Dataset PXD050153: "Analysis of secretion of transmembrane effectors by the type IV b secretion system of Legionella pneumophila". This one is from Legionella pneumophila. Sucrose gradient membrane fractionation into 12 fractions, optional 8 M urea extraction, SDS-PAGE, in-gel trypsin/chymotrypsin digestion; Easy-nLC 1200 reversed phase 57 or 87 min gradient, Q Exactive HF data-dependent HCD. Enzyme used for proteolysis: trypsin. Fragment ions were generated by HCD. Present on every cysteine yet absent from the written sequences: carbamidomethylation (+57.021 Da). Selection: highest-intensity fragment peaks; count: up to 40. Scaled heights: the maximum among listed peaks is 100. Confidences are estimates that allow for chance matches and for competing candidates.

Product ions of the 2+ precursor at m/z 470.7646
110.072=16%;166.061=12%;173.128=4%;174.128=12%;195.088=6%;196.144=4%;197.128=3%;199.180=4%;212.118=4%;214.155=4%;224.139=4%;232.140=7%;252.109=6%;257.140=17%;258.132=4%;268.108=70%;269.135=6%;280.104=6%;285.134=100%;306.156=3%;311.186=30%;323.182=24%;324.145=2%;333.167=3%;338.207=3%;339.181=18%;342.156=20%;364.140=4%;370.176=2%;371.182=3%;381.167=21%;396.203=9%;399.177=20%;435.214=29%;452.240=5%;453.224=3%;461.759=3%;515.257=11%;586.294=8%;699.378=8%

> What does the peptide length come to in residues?
A total of 9 residues.

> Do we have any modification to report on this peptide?
No, none to report.

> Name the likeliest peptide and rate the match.
#1 QLIAPADGR (high, 98%)

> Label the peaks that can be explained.
ion	m/z
a2	214.155
b2-H2O	224.139
y2	232.140
y5++	258.132
y6-NH3++	285.134
b3-NH3	338.207
p-H2O++	461.759
y5	515.257
y6	586.294
y7	699.378